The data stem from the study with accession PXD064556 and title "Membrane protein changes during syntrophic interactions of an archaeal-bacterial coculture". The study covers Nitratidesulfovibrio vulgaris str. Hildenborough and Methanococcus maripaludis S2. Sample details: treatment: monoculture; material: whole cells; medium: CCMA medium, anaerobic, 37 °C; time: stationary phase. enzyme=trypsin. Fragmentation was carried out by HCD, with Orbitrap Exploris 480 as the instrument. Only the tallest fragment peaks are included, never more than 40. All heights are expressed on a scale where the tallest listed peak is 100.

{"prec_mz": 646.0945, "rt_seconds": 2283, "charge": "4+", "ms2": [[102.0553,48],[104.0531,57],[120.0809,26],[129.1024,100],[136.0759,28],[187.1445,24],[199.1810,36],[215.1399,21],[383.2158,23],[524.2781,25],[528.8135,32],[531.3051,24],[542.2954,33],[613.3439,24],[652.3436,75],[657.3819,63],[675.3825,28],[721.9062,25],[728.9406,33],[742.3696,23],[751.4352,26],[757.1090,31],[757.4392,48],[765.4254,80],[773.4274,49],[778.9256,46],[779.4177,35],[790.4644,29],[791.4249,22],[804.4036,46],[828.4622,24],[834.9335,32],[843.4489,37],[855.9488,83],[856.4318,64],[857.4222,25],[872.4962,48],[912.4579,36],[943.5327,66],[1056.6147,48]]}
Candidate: TTHLAQLMENEGSILAVEINKNR
Confidence: 0.99
Modifications: none; Molecular formula: C109H185N33O37S; Monoisotopic mass: 2580.3330 Da; Share of listed intensity explained: 48%; Bonds covered: 12 of 22; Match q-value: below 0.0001; From protein: Putative proliferating-cell nucleolar antigen (MMP1126, Q6LY65); Stretches of unproven order: T1-A5, G12-I14, E18-I19, N20-R23
Peaks accounted for: 531.3051 is y4; 773.4274 is y6; 872.4962 is y7; 943.5327 is y8; 1056.6147 is y9; 528.8135 is y9^2; 657.3819 is y12^2; 721.9062 is y13^2; 778.9256 is y14^2; 843.4489 is y15^2; 524.2781 is b5; 652.3436 is b6; 765.4254 is b7; 383.2158 is b7^2; 834.9335 is y15-NH3^2; 102.0553 is immonium E; 104.0531 is immonium M